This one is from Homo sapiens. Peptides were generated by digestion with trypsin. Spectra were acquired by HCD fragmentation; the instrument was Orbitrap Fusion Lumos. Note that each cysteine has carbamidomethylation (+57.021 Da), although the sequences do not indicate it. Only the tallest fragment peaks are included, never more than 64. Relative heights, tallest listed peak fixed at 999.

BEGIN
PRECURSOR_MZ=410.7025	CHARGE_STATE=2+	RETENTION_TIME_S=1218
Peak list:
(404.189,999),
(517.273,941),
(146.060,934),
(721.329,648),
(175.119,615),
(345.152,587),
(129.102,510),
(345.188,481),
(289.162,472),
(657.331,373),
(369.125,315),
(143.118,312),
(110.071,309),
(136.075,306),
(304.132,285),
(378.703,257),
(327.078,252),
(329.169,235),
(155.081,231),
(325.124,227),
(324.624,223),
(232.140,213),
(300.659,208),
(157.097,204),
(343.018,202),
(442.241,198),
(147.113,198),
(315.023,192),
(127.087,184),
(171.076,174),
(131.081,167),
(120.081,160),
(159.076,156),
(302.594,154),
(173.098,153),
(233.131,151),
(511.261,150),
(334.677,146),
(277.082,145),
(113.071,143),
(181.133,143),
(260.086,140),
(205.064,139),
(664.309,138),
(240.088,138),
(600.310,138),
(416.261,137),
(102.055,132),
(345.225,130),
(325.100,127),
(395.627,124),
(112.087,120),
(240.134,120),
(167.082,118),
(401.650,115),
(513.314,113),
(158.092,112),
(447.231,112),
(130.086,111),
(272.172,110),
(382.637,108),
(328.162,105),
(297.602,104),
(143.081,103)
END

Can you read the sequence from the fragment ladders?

The precursor appears at m/z 410.7025 with charge 2+; its neutral mass is 819.390 Da.

y series, reading in from the C-terminus, initial value water plus a proton (19.018):
y1 175.119: +156.101 = R
y2 232.140: +57.021 = G
y3 289.162: +57.022 = G
y4 404.189: +115.027 = a mass that would fit D
y5 517.273: +113.084 = L/I
y6 664.309: +147.036 = M(+15.99)
y7 721.329: +57.020 = G
From: last y ion; to: whole peptide (MH+); difference: 99.07 = V

Start at 1.007 (a proton) and follow the b series from the N-terminus:
b ion 157.097: +156.090 = a gap that fits R, or G + V (order open)
b ion 304.132: +147.035 = M(+15.99)

Result: VGM[+15.9949]L(115.027 Da)GGR, incomplete where a mass is shown. Each L may be isoleucine.

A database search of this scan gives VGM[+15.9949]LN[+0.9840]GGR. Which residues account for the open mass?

The gap of 115.027 is N[+0.9840], calculated 115.027.
Whole peptide: calculated 819.391 Da, measured 819.390.

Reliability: 0.99
Labelled peaks:
mz,ion
404.189,y4
517.273,y5
721.329,y7
175.119,y1
129.102,a2
289.162,y3
657.331,y7-CH4SO
304.132,b3
378.703,precursor-CH4SO²⁺
232.140,y2
157.097,b2
664.309,y6
600.310,y6-CH4SO
112.087,R-NH3 immonium
240.134,b3-CH4SO
158.092,y1-NH3